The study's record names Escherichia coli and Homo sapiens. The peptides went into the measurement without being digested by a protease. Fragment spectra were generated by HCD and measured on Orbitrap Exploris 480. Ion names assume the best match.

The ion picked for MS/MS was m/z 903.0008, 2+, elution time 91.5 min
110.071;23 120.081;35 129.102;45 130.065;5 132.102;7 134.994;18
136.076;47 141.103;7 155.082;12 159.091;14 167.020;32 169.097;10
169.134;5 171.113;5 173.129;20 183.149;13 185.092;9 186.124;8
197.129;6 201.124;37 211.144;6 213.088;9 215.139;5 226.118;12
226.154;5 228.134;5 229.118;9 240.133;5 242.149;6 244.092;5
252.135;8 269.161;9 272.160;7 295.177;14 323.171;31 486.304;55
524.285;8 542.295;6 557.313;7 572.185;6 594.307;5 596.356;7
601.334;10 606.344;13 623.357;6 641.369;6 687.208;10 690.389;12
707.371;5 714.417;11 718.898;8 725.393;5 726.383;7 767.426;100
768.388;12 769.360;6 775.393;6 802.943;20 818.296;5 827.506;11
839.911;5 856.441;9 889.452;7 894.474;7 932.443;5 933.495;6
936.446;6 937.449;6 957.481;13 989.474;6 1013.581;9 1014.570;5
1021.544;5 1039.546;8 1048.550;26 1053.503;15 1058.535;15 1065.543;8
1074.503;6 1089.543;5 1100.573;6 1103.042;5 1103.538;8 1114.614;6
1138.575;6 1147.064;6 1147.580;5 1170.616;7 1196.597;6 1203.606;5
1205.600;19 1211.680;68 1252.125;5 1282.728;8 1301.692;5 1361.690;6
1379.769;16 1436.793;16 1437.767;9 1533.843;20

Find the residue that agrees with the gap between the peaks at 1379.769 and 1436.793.
A residue mass of 57.021, that of glycine (G), matches the observed gap of 57.024.

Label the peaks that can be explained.
132.102 = y1, 486.304 = y4, 601.334 = y5, 714.417 = y6, 827.506 = y7, 1013.581 = y8, 1211.680 = y10, 606.344 = y10^2+, 1282.728 = y11, 1379.769 = y12, 690.389 = y12^2+, 1436.793 = y13, 718.898 = y13^2+, 1533.843 = y14, 767.426 = y14^2+, 802.943 = y15^2+, 201.124 = b2, 272.160 = b3, 1301.692 = b13-18, 173.129 = a2, 226.118 = int(APG), 252.135 = int(PGP), 323.171 = int(APGP), 726.383 = int(PTWLLD), 159.091 = W immonium

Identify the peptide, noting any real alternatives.
#1 SLAPGPAPTWLLDPTRL (0.99)

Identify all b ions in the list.
b2 and b3.

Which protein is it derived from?
Exosome complex component MTR3 (EXOSC6, Q5RKV6, Homo sapiens), residues 186 to 202.

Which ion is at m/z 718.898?
Identity of m/z 718.898: y13^2+ - the last 13 residues (GPAPTWLLDPTRL), charge 2+.

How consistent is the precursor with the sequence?
The calculated m/z comes out at 903.0014, for an error of -0.7 ppm.